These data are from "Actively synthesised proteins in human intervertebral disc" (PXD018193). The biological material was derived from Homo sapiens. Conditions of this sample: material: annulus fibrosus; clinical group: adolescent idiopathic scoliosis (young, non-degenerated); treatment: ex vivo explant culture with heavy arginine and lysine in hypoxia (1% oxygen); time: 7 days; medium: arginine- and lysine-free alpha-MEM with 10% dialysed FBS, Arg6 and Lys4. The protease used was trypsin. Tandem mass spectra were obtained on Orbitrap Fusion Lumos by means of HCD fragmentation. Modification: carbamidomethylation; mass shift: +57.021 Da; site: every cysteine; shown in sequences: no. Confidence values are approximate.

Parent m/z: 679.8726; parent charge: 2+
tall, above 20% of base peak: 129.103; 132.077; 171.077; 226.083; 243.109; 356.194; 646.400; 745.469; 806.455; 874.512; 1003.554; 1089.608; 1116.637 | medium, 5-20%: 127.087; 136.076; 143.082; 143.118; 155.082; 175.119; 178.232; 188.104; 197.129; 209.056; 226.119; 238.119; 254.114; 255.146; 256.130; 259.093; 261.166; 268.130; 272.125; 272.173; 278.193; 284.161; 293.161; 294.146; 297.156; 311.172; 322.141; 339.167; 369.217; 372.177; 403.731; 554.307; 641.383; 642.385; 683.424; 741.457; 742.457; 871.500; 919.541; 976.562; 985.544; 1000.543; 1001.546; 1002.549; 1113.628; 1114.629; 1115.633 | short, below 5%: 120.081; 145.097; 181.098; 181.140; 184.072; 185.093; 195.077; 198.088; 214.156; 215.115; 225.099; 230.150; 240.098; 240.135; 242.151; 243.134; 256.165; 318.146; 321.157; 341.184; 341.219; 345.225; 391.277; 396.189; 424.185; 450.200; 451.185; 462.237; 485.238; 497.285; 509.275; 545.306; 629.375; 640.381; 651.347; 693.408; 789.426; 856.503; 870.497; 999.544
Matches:
1) NQLEEVPSALPR(+6) - almost certain
Modifications: a heavy SILAC label on R12
Formula: C52[13C]6H97N17O20
Monoisotopic mass: 1357.7297 Da
Error: +0.7 ppm
Intensity explained: 42%
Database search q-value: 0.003
Protein: Prolargin (PRELP, P51888)
Residues: 160-171
Species: Homo sapiens
Measured neutral mass: 1357.731 Da
Stretches of unproven order: N1-Q2, P7-A9
Peak identities:
* 181.140 = y(1) +R(+6)
* 278.193 = y(2) +P
* 391.277 = y(3) +L
* 646.400 = y(6) +PSA
* 745.469 = y(7) +V
* 874.512 = y(8) +E
* 1003.554 = y(9) +E
* 1116.637 = y(10) +L
* 243.109 = b(2) +NQ
* 356.194 = b(3) +L
* 485.238 = b(4) +E
* 261.166 = y(2)-17
* 629.375 = y(6)-17
* 856.503 = y(8)-18
* 985.544 = y(9)-18
* 225.099 = b(2)-18
* 226.083 = b(2)-17
* 339.167 = b(3)-17
* 215.115 = a(2)
* 238.119 = internal PSA-18
* 256.130 = internal PSA
* 284.161 = internal VPS
* 369.217 = internal PSAL
* 372.177 = internal LEE